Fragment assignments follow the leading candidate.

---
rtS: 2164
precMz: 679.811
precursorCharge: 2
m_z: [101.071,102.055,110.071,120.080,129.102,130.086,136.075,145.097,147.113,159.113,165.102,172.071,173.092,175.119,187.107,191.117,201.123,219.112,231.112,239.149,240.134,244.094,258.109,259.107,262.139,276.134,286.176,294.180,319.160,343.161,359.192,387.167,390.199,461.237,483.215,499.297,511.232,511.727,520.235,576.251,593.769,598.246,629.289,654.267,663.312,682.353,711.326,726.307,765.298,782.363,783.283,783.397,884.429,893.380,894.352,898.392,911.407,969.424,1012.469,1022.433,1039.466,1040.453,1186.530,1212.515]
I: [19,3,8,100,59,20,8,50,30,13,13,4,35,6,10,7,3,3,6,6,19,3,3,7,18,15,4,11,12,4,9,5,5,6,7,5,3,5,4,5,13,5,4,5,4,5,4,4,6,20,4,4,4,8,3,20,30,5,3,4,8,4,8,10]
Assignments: {"y1+ +K": 147.113, "y2+ +D": 262.139, "y3+ +G": 319.160, "y4+ +A": 390.199, "y5+ +A": 461.237, "y6+ +D[Cation:Na]": 598.246, "y7+ +L": 711.326, "y8+ +A": 782.363, "y9+ +E": 911.407, "y10+ +Q": 1039.466, "y10++": 520.235, "y11+ +F": 1186.530, "y11++": 593.769, "y12++ +A": 629.289, "b2+ +TA": 173.092, "b8+": 898.392, "b9+ +A": 969.424, "b10+ +A": 1040.453, "b12+ +GD": 1212.515, "y1-H2O+": 129.102, "y1-NH3+": 130.086, "y10-NH3+": 1022.433, "y10-H2O++": 511.232, "y10-NH3++": 511.727, "a2+": 145.097, "a10+": 1012.469, "int AF-CO": 191.117, "int AF": 219.112, "int AGD": 244.094, "int QE": 258.109, "int FQ": 276.134, "immonium Q": 101.071, "immonium E": 102.055, "immonium F": 120.080}
Possible peptides:
1. TAFQEALDAAGDK, carrying a sodium ion in place of a proton (+21.982 Da) at an undetermined site (90%)
Protein: Thioredoxin (TXN, P10599)
Location: 9-21
Protein's organism: Homo sapiens
Neutral mass: 1357.607 Da

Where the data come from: Source species: Homo sapiens. Enzyme: trypsin. Instrument and fragmentation method: LTQ Orbitrap Velos, HCD.